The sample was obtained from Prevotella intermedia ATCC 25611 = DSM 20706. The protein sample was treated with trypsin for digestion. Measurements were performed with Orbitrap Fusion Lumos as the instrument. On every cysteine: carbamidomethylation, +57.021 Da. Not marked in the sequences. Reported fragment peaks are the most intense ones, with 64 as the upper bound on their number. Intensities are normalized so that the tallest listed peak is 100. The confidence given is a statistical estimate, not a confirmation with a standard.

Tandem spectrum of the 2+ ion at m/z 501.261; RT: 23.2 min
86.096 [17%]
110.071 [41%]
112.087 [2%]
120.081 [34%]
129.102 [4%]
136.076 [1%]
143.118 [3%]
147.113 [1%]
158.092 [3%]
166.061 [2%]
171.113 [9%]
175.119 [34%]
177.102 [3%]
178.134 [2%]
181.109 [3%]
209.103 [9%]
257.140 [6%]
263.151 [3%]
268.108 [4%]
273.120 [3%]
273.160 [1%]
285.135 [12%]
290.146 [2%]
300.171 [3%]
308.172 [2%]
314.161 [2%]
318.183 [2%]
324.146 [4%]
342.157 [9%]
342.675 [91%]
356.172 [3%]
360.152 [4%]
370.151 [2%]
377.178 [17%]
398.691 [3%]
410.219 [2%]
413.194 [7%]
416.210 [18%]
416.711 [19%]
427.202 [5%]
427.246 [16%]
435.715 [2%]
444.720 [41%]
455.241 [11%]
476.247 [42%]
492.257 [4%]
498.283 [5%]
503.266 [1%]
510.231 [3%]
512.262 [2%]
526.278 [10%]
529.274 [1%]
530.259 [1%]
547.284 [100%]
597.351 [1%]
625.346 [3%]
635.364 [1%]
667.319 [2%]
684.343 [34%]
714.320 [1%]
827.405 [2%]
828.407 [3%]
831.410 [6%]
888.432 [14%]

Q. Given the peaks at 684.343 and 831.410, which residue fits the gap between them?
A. Gap 147.067: phenylalanine (F), residue mass 147.068.

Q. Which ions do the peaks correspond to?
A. 175.119: y1 | 290.146: y2 | 377.178: y3 | 476.247: y4 | 547.284: y5 | 684.343: y6 | 342.675: y6^2+ | 831.410: y7 | 416.210: y7^2+ | 888.432: y8 | 444.720: y8^2+ | 171.113: b2 | 318.183: b3 | 455.241: b4 | 526.278: b5 | 625.346: b6 | 827.405: b8 | 158.092: y1-NH3 | 273.120: y2-NH3 | 360.152: y3-NH3 | 529.274: y5-H2O | 530.259: y5-NH3 | 667.319: y6-NH3 | 435.715: y8-H2O^2+ | 300.171: b3-H2O | 143.118: a2 | 427.246: a4 | 498.283: a5 | 597.351: a6 | 492.257: parent-H2O^2+ | 181.109: int HA-CO | 209.103: int HA | 257.140: int FH-CO | 285.135: int FH | 308.172: int HAV | 342.157: int GFH | 356.172: int FHA | 413.194: int GFHA | 86.096: L/I immonium | 110.071: H immonium | 112.087: R-NH3 immonium | 120.081: F immonium | 416.711: y7^2+ isotope

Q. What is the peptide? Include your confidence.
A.
1. IGFHAVSDR, very high

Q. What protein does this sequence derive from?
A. Adhesin (CUB97_09150, A0A2M8MB51), residues 171 to 179 (shared; other genes: 13).

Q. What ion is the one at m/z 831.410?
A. Ion y7 is the peak at m/z 831.410: the last 7 residues (FHAVSDR), charge 1+.

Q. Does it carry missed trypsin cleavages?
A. No missed sites.